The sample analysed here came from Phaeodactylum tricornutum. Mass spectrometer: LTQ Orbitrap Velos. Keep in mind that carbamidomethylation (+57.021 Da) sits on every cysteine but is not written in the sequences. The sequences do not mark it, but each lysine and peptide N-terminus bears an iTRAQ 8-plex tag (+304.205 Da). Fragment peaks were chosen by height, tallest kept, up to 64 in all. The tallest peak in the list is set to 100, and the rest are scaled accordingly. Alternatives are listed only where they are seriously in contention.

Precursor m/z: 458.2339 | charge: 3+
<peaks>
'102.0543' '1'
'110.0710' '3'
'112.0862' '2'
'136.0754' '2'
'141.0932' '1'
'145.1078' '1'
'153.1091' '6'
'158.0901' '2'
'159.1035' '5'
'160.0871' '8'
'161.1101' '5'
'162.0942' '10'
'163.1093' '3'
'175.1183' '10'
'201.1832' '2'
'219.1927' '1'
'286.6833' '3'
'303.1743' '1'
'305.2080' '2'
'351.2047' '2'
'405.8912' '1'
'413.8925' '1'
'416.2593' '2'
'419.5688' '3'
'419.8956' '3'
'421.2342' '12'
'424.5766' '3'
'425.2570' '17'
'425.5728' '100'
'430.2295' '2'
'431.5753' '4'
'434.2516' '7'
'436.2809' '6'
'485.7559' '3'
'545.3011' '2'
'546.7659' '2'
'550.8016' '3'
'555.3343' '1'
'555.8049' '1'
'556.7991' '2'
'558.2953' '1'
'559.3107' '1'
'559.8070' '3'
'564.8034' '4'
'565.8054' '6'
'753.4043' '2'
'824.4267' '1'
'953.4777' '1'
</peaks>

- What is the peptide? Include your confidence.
    EAS[+79.9663]ERLQR: 99%

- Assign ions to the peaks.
  175.1183 is y1 | 303.1743 is y2 | 416.2593 is y3 | 286.6833 is y4²⁺ | 351.2047 is y5²⁺ | 434.2516 is b1 | 158.0901 is y1-NH3 | 555.3343 is y4-NH3 | 421.2342 is y7-H3PO4²⁺ | 430.2295 is b5-H3PO4²⁺ | 550.8016 is b7-H3PO4²⁺ | 425.5728 is parent-H3PO4³⁺ | 102.0543 is Imm-E | 112.0862 is Imm-R-NH3 | 305.2080 is cleaved tag

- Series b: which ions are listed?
  b1.